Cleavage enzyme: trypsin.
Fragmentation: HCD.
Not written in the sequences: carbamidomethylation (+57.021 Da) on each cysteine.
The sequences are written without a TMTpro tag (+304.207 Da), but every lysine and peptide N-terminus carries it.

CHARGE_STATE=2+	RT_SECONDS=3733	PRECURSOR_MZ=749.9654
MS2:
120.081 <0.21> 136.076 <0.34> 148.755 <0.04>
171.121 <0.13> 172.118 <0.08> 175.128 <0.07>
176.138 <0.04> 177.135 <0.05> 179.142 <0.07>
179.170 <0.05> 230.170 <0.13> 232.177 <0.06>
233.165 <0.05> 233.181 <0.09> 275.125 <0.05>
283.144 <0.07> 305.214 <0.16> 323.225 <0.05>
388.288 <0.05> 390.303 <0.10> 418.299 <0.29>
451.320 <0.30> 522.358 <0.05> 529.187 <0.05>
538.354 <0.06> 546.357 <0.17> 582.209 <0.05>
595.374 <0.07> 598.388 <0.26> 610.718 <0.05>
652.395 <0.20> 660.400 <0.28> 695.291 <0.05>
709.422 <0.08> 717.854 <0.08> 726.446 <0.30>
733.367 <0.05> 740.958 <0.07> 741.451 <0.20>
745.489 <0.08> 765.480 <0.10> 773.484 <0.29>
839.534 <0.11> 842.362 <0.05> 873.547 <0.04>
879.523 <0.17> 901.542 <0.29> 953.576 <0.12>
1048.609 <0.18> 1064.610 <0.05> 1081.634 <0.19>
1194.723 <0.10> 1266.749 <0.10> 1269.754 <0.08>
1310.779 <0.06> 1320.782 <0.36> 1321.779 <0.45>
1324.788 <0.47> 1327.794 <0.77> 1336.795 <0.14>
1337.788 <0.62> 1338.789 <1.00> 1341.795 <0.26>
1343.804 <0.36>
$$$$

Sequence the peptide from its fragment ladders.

Precursor at m/z 749.9654 and 2+, hence neutral mass 1497.916 Da.

y series | from C-terminus | start H2O + H+ (19.018):
y1 451.320: +432.302 = K(+304.21)
y2 598.388: +147.068 = F
y3 726.446: +128.058 = Q
y4 839.534: +113.088 = L/I
y5 953.576: +114.042 = N
y6 1081.634: +128.058 = Q
How far from the last y ion to MH+? 417.29 = L/I with the terminal +304.21

Reading from the N-terminal end, the b series starts at a proton (1.007):
b1 418.299: +417.292 = L/I with the terminal +304.21
b2 546.357: +128.058 = Q
b3 660.400: +114.043 = N
b4 773.484: +113.084 = L/I
b5 901.542: +128.058 = Q
b6 1048.609: +147.067 = F
Remaining mass between the last b ion and MH+ - H2O: 432.30 = K(+304.21)

Match: LQNIQFK, calculated mass 1497.916 Da. The steps do not tell L from I, so the letters chosen there are not shown by the ladders.

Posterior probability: 99%
Ion assignments:
m/z 726.446: y3+
m/z 451.320: y1+
m/z 418.299: b1+
m/z 901.542: b5+
m/z 773.484: b4+
m/z 660.400: b3+
m/z 598.388: y2+
m/z 120.081: imm(F)
m/z 741.451: prec-NH3++
m/z 1081.634: y6+
m/z 1048.609: b6+
m/z 546.357: b2+
m/z 305.214: tag ion
m/z 953.576: y5+
m/z 839.534: y4+
m/z 390.303: a1+
m/z 745.489: a4+
m/z 709.422: y3-NH3+
m/z 740.958: prec-H2O++
m/z 1064.610: y6-NH3+
m/z 873.547: a5+